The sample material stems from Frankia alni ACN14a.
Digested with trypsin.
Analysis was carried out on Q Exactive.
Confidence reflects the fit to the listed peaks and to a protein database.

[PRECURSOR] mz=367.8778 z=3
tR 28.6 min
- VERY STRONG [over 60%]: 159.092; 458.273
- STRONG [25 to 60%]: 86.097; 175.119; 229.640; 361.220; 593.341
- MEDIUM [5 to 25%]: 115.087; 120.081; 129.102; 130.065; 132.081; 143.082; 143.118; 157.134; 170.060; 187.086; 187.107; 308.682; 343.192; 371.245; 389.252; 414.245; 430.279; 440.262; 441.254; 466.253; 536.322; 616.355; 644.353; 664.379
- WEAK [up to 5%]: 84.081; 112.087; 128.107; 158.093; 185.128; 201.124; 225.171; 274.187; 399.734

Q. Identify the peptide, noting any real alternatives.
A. RITSWPSVR
Reliability: secure

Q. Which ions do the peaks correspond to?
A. imm(L/I) 86.10; imm(R-NH3) 112.09; y1-NH3 158.09; imm(W) 159.09; y1 175.12; internal SV 187.11; b4(2+) 229.64; y2 274.19; y3 361.22; b3 371.25; a4 430.28; b4-H2O 440.26; b4 458.27; a5 616.36; b5 644.35